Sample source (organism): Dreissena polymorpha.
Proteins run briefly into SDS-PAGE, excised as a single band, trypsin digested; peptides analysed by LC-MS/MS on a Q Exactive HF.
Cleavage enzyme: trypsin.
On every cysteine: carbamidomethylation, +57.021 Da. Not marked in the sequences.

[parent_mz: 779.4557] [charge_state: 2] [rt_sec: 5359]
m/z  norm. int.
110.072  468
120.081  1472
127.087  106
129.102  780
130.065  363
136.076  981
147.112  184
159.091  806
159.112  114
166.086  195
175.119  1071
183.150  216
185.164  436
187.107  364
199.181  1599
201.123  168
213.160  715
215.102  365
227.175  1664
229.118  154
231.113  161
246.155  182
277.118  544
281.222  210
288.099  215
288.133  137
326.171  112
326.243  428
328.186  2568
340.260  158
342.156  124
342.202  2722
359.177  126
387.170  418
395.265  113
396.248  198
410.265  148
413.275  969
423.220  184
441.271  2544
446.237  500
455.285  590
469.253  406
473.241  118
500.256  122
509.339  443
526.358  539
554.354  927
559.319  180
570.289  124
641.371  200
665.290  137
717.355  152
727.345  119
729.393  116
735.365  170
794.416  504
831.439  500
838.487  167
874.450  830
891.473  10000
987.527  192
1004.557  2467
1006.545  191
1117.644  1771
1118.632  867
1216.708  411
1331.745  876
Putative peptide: ILDVLLPPVEFFR
Estimated confidence: confident
Modified residues: none
Molecular formula: C77H120N16O18
Calculated monoisotopic mass: 1556.8967 Da
Explained intensity: 79%
Backbone bonds with an ion: 8 of 12
Measured neutral mass: 1556.897 Da
Stretches of unproven order: P8-E10
Peak identities: imm F at 120.08, y1 at 175.12, int(VL-CO) at 185.16, int(DV-CO) at 187.11, a2 at 199.18, int(LD-CO) at 201.12, int(VL) at 213.16, int(DV) at 215.10, b2 at 227.18, int(LD) at 229.12, int(EF) at 277.12, int(PVE) at 326.17, int(VLL) at 326.24, int(LDV) at 328.19, b3 at 342.20, a4 at 413.28, b4 at 441.27, y7^2 at 446.24, y3 at 469.25, int(PVEF) at 473.24, a5 at 526.36, b5 at 554.35, y9^2 at 559.32, int(PPVEF) at 570.29, int(PPVEFF) at 717.36, y6 at 794.42, y7-NH3 at 874.45, y7 at 891.47, y8-NH3 at 987.53, y8 at 1004.56, y9 at 1117.64, y10 at 1216.71, y11 at 1331.75